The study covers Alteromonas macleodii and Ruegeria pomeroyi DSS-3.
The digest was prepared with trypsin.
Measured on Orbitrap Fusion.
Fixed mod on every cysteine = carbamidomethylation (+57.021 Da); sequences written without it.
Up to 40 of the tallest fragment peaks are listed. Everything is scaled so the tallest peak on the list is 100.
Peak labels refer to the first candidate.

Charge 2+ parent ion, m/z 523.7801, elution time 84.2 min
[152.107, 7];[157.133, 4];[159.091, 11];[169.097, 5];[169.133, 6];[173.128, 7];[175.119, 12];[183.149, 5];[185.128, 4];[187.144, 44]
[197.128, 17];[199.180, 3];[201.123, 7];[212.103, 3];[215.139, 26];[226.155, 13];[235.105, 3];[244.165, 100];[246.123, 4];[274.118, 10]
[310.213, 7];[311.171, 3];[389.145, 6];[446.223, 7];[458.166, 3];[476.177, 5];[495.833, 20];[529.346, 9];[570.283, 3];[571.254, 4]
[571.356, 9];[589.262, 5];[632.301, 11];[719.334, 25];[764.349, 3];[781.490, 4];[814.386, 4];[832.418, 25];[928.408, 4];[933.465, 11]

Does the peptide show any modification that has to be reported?
Negative.

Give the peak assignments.
244.165 (y2) | 187.144 (a2) | 215.139 (b2) | 832.418 (y7) | 719.334 (y6) | 197.128 (b2-H2O) | 226.155 (y2-H2O) | 159.091 (imm. W) | 933.465 (y8) | 632.301 (y5) | 274.118 (internal-SW) | 201.123 (internal-LS) | 446.223 (y4) | 173.128 (internal-LS-CO) | 310.213 (b3-H2O) | 389.145 (internal-WSD) | 476.177 (internal-SWSD) | 246.123 (internal-SW-CO)

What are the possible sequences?
LTLSWSDPK - 99%

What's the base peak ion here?
Ion y2 is the peak at m/z 244.165: the last 2 residues (PK), charge 1+.

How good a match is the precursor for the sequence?
Since the calculated m/z is 523.7795, the error works out to +1.2 ppm.

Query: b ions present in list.
b2.